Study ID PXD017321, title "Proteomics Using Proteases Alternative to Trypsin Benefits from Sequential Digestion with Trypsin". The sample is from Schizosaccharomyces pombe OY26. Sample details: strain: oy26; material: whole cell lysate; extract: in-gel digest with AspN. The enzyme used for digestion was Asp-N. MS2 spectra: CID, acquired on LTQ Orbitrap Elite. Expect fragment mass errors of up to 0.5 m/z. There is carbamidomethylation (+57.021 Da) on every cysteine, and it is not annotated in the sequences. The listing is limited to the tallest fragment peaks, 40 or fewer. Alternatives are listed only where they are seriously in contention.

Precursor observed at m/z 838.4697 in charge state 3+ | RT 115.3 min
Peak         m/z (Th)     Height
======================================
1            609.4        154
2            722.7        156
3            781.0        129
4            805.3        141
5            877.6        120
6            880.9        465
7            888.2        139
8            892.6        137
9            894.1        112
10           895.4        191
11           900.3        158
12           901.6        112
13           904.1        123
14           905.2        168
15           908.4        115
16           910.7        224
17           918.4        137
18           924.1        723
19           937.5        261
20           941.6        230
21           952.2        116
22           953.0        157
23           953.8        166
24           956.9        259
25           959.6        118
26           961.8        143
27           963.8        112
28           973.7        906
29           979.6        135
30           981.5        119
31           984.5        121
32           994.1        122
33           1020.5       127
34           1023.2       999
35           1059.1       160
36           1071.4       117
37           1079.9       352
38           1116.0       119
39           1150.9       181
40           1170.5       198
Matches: {"VNAAIVVSSNRPNVLEQISSLFR": "good"}
Modified residues: none
Monoisotopic mass: 2512.3762 Da
Share of listed intensity explained: 51%
Species: Schizosaccharomyces pombe
Fragment annotation:
* 609.4 = y5
* 722.7 = y6
* 979.6 = y8
* 880.9 = y15^2
* 924.1 = y16^2
* 973.7 = y17^2
* 1023.2 = y18^2
* 1079.9 = y19^2
* 1150.9 = y21^2
* 953.0 = b18^2
* 1170.5 = b22^2